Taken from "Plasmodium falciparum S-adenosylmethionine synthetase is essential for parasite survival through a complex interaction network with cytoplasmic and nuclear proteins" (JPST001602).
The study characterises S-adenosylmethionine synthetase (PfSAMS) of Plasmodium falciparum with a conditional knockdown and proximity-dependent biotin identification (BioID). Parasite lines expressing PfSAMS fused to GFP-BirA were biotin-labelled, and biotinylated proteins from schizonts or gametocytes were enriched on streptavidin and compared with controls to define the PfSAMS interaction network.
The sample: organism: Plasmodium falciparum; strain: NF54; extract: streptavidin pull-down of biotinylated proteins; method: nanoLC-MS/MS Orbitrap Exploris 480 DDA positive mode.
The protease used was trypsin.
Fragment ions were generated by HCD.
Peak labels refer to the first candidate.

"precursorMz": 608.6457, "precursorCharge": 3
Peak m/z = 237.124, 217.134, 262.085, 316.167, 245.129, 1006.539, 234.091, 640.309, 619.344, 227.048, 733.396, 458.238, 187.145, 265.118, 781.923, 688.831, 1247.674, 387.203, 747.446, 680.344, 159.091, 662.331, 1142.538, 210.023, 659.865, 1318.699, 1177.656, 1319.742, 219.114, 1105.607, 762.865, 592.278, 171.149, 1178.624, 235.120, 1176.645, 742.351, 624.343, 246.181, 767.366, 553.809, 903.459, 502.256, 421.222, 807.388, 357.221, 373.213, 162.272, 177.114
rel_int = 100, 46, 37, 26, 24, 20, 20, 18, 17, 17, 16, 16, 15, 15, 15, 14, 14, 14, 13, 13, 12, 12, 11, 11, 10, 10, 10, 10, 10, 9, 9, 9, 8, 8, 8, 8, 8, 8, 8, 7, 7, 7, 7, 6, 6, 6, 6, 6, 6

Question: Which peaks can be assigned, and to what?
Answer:
y2 +VK 246.181
y5 +PEF 619.344
y6 +K 747.446
y8 +C(+57.02)V 1006.539
y9 +V 1105.607
y10 +A 1176.645
y11 +A 1247.674
y11^2 624.343
y12^2 +A 659.865
y13^2 +F 733.396
y14^2 +P 781.923
b2 +TC(+57.02) 262.085
a2 234.091
int PFA 316.167
int PFAA 387.203
int PFAAA 458.238
y10 M+1 1177.656

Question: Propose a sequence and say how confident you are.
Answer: TC(+57.02)PFAAAVC(+57.02)VKPEFVK
Certainty: firm

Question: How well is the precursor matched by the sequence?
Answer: Calc. m/z 608.6443, error +2.3 ppm.